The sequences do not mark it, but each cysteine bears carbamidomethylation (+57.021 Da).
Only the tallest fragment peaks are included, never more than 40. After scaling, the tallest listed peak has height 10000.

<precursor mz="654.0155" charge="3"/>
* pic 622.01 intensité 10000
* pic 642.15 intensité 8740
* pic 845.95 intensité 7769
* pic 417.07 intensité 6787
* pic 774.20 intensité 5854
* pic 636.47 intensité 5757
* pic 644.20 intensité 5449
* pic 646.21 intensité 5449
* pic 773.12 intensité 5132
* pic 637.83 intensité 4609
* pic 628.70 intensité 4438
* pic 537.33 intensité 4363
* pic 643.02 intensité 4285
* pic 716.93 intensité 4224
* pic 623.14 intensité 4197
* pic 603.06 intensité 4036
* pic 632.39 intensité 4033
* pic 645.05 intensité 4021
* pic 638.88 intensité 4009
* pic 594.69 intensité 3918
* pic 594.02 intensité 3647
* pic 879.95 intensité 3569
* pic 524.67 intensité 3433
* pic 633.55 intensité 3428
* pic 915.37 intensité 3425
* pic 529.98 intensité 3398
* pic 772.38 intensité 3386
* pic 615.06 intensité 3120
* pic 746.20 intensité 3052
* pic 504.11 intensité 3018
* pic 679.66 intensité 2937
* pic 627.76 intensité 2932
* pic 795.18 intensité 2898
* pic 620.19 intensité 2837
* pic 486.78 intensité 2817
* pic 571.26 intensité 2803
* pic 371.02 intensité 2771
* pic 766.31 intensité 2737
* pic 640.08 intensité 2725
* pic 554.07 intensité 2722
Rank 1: GLVFEDLLDQGGLVEVEK - 70%
Precursor neutral mass: 1959.025 Da
Matched peaks:
* pic 622.01 intensité 10000 ?
* pic 642.15 intensité 8740 ?
* pic 845.95 intensité 7769 y15^2
* pic 417.07 intensité 6787 b4
* pic 774.20 intensité 5854 b7
* pic 636.47 intensité 5757 ?
* pic 644.20 intensité 5449 ?
* pic 646.21 intensité 5449 ?
* pic 773.12 intensité 5132 y7
* pic 637.83 intensité 4609 ?
* pic 628.70 intensité 4438 ?
* pic 537.33 intensité 4363 y10^2
* pic 643.02 intensité 4285 ?
* pic 716.93 intensité 4224 ?
* pic 623.14 intensité 4197 ?
* pic 603.06 intensité 4036 y5
* pic 632.39 intensité 4033 ?
* pic 645.05 intensité 4021 ?
* pic 638.88 intensité 4009 ?
* pic 594.69 intensité 3918 ?
* pic 594.02 intensité 3647 b11^2 or y11^2
* pic 879.95 intensité 3569 ?
* pic 524.67 intensité 3433 ?
* pic 633.55 intensité 3428 ?
* pic 915.37 intensité 3425 ?
* pic 529.98 intensité 3398 ?
* pic 772.38 intensité 3386 y14^2
* pic 615.06 intensité 3120 ?
* pic 746.20 intensité 3052 ?
* pic 504.11 intensité 3018 y4
* pic 679.66 intensité 2937 b13^2
* pic 627.76 intensité 2932 ?
* pic 795.18 intensité 2898 ?
* pic 620.19 intensité 2837 ?
* pic 486.78 intensité 2817 ?
* pic 571.26 intensité 2803 ?
* pic 371.02 intensité 2771 ?
* pic 766.31 intensité 2737 ?
* pic 640.08 intensité 2725 ?
* pic 554.07 intensité 2722 ?

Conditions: Proteins were subjected to digestion with trypsin. The technique used to fragment the peptides was CID. Fragment tolerance: 0.5 m/z.